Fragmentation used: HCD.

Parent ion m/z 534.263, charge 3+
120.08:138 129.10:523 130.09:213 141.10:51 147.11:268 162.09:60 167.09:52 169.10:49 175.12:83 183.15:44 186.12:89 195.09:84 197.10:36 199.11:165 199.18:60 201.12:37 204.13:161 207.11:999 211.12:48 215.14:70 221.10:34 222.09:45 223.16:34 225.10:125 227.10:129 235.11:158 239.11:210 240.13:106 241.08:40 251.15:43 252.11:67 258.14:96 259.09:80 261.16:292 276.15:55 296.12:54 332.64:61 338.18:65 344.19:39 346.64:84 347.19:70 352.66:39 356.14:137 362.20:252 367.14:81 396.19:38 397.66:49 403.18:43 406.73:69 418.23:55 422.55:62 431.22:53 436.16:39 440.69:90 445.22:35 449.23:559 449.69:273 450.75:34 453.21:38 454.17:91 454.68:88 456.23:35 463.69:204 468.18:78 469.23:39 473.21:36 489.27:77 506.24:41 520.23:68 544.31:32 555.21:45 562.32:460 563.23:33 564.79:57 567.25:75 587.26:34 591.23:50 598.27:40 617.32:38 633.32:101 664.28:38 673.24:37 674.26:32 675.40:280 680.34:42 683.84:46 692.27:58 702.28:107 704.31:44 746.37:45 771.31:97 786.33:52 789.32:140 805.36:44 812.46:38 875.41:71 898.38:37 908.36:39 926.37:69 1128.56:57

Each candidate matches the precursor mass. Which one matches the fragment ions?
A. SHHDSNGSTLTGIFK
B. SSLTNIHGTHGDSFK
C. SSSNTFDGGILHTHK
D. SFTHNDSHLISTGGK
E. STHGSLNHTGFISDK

SFTHNDSHLISTGGK, listed as D.

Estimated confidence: 99%
Peak assignments: 120.08: imm. F | 129.10: y1-H2O | 130.09: y1-NH3 | 147.11: y1 | 186.12: y2-H2O | 197.10: int(SH-CO) | 201.12: int(IS) | 204.13: y2 | 207.11: a2 | 211.12: int(TH-CO) | 221.10: int(TH-H2O) | 223.16: int(HL-CO) | 225.10: int(SH) | 235.11: b2 | 239.11: int(TH) | 251.15: int(HL) | 252.11: int(HN) | 261.16: y3 | 338.18: int(SHL) | 344.19: y4-H2O | 362.20: y4 | 367.14: int(HND) | 406.73: y8^2+ | 422.55: y12^3+ | 431.22: y5-H2O | 445.22: a4 | 449.23: y5 | 453.21: int(DSHL) | 454.17: int(HNDS) | 454.68: b8-H2O^2+ | 456.23: y13^3+ | 463.69: b8^2+ | 468.18: int(THND) | 473.21: b4 | 520.23: b9^2+ | 544.31: y6-H2O | 562.32: y6 | 564.79: y11^2+ | 587.26: b5 | 633.32: y12^2+ | 675.40: y7 | 683.84: y13^2+ | 702.28: b6 | 771.31: b7-H2O | 789.32: b7 | 812.46: y8 | 898.38: a8 | 908.36: b8-H2O | 926.37: b8 | 1128.56: y11